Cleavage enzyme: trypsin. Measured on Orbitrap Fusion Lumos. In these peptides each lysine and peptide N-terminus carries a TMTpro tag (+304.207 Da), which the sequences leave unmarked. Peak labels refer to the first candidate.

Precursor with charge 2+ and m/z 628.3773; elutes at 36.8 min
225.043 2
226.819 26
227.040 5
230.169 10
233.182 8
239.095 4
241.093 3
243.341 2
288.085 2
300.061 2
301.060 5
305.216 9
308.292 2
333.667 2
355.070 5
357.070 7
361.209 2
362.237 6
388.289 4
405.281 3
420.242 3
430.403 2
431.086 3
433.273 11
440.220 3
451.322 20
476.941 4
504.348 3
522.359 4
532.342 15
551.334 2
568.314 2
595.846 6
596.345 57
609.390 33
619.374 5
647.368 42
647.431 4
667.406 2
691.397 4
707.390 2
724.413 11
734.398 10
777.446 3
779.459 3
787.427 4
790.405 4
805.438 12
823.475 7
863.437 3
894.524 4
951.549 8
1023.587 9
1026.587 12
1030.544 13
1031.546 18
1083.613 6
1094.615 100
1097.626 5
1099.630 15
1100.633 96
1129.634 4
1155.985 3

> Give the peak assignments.
451.322 y1 | 522.359 y2 | 609.390 y3 | 724.413 y4 | 823.475 y5 | 894.524 y6 | 362.237 b1 | 433.273 b2 | 532.342 b3 | 647.368 b4 | 734.398 b5 | 805.438 b6 | 707.390 y4-NH3 | 787.427 b6-H2O | 405.281 a2 | 504.348 a3 | 777.446 a6 | 619.374 precursor-H2O++ | 305.216 whole tag

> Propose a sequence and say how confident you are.
GAVDSAK
Certainty: 99%
Alternatives: n/a

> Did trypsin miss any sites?
No site was missed.

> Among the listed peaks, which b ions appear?
b1, b2, b3, b4, b5 and b6.

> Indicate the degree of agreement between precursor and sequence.
Computed m/z 628.3787, giving -2.3 ppm error.

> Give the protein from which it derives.
RNA-binding protein (rbp, Q6MQW4), residues 27 to 33.